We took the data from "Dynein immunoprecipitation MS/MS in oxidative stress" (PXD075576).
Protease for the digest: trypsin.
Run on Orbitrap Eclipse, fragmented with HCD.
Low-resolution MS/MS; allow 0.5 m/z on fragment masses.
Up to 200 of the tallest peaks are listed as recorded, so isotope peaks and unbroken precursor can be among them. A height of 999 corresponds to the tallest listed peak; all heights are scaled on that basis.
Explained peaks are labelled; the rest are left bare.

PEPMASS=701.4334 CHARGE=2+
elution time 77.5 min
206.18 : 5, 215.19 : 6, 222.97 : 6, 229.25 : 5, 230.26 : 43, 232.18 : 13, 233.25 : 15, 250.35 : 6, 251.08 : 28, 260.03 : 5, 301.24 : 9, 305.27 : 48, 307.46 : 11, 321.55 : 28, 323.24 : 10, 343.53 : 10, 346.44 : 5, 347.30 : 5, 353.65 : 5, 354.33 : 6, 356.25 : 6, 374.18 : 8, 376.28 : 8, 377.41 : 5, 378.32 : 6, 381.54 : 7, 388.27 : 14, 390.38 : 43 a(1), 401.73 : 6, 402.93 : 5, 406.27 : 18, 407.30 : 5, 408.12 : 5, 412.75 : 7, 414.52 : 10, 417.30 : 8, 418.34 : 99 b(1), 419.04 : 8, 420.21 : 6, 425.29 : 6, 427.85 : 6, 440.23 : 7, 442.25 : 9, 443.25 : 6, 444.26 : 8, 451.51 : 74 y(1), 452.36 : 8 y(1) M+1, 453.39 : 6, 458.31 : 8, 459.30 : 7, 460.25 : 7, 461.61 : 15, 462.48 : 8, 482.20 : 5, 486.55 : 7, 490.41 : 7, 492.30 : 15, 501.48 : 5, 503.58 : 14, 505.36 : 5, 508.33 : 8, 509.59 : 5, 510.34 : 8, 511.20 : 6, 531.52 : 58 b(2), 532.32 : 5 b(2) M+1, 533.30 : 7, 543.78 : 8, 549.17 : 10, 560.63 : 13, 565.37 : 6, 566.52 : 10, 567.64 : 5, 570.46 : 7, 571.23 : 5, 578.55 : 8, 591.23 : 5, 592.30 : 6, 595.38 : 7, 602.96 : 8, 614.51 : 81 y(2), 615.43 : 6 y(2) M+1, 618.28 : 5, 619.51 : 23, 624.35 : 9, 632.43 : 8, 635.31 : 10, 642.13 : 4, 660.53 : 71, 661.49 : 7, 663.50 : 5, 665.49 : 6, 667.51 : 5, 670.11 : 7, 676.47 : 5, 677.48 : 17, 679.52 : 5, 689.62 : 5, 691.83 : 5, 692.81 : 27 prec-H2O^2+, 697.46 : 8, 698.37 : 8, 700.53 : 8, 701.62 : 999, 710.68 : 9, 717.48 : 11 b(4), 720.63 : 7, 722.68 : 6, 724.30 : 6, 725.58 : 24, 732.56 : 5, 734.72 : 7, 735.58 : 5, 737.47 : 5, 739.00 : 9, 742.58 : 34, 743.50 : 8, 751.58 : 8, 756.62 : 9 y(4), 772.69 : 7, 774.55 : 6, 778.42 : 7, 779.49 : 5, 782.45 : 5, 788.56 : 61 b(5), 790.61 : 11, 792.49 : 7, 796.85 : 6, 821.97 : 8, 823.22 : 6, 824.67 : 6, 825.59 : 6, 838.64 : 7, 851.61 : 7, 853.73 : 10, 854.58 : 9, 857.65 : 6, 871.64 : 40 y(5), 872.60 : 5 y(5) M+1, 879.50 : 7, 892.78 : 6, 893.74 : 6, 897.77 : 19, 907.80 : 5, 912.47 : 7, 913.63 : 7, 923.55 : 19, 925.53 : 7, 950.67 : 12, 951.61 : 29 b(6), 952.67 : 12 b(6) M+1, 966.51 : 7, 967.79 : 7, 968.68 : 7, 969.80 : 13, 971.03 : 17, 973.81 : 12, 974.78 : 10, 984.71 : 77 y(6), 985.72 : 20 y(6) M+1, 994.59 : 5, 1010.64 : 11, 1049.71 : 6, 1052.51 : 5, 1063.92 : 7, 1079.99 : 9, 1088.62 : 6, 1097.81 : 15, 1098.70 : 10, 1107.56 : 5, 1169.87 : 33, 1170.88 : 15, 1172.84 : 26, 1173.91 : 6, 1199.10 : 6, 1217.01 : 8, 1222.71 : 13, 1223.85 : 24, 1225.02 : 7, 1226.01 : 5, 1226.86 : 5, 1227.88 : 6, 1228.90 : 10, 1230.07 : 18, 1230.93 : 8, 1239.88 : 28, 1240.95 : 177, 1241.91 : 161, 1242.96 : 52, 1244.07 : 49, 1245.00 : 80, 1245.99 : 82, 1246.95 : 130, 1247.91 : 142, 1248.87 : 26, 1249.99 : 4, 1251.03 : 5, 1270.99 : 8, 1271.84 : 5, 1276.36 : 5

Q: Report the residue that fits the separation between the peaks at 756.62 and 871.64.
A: The gap comes to 115.02. The residue that fits is aspartate (D), residue mass 115.03.

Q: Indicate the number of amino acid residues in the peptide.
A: It contains 7 residues.

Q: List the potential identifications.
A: (tmtpro)-LLDAAYK(tmtpro), probability 0.95

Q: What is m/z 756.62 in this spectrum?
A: The ion y(4) accounts for m/z 756.62: the last 4 residues (AAYK), charge 1+.